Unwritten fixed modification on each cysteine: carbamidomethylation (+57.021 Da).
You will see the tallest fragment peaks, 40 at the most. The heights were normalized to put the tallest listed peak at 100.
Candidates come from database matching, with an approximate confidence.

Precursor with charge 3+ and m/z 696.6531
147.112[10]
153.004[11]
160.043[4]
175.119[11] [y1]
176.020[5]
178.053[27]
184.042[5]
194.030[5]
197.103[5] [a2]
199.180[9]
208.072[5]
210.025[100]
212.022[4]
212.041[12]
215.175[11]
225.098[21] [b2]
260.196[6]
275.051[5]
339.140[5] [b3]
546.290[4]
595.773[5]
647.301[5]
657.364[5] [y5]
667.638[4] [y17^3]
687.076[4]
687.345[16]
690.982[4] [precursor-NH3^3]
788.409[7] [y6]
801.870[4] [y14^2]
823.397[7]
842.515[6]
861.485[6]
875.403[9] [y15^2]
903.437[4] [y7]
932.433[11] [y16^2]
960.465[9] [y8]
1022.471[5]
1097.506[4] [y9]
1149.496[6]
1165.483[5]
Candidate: SHNFTVSSMHGDMPQKER (99%)
Formula: C86H134N28O29S2
Precursor mass error: +3.0 ppm
Cleavages seen: 10 of 17
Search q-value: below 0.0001
Neutral mass: 2086.937 Da

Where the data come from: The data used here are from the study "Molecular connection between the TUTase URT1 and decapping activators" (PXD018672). Taxonomy: Arabidopsis thaliana. Cleavage enzyme: trypsin.